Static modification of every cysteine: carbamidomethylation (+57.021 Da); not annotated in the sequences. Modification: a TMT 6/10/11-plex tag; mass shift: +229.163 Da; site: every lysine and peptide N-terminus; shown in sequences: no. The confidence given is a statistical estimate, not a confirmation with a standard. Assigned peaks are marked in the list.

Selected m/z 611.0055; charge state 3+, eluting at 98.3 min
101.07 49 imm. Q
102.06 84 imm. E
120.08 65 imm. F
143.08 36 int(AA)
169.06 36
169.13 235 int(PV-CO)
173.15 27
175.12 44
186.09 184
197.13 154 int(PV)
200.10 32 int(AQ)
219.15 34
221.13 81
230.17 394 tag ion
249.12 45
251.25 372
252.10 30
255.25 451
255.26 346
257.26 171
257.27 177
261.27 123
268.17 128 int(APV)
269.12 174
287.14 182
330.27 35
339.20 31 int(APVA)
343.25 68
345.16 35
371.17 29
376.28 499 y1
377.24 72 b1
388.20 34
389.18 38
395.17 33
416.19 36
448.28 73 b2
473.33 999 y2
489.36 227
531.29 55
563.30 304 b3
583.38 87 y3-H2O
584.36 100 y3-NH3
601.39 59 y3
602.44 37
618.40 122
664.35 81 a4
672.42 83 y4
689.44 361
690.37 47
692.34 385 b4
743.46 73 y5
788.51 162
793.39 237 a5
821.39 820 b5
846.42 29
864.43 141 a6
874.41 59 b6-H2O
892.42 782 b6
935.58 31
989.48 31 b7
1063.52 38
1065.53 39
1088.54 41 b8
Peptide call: FADEEAPVAAQPK
Match probability: 99%
Other candidates: none
Chemical formula: C77[13C]8H133N17[15N]2O25; Theoretical neutral mass: 1829.9929 Da; Precursor error: +1.0 ppm; Share of listed intensity explained: 61%; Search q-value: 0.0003; Order not fixed by the main ion series: none

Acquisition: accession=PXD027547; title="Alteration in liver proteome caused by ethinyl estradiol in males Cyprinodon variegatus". Species sampled: Cyprinodon variegatus. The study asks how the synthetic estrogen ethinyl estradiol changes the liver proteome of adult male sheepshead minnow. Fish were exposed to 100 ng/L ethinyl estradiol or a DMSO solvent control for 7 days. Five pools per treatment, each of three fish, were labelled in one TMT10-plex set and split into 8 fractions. The sample: run type: fraction series; material: liver; sex: male; TMT mix: 5 ethinyl estradiol 100 ng/L pools and 5 solvent control (DMSO) pools; time: 7 days exposure. For digestion, trypsin was used. Instrument = LTQ Orbitrap Elite.